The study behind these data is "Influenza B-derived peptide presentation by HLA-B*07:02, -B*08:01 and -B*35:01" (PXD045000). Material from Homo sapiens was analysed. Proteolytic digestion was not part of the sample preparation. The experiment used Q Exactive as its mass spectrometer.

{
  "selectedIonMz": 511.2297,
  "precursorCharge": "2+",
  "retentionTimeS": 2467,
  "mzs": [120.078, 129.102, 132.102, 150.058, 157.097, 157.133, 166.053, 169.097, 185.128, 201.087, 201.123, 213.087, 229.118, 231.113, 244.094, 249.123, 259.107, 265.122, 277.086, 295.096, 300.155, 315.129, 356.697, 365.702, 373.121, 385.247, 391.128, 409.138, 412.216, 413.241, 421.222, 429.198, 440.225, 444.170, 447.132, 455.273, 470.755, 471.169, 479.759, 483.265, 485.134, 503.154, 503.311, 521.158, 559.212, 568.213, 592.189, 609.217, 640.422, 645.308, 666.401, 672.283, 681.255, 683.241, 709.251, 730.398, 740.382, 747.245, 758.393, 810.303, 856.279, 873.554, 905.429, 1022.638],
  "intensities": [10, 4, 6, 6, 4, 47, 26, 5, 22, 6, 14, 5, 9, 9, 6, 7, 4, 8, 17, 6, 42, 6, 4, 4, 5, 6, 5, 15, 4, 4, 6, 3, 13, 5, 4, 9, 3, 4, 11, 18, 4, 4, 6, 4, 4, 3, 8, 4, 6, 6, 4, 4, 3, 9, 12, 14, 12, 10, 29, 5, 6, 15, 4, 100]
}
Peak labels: y1 166.053, y2 295.096, y3 409.138, y5 609.217, b2 185.128, b3 300.155, b4 413.241, y2-H2O 277.086, y3-H2O 391.128, y4-NH3 521.158, y5-NH3 592.189, a2 157.133, a4 385.247, int(AEN) 315.129, int(DIAE) 429.198, int(AENE) 444.170
Best match: ALDIAENEM(+15.99), 99%
Formula: C41H68N10O18S; Bonds covered: 6 of 8; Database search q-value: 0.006; Protein: Adenosylhomocysteinase (AHCY, P23526); Residues: 21-29; Taxon: Homo sapiens; Measured neutral mass: 1020.445 Da; Residues whose order the peaks leave open: A1-L2, A5-E6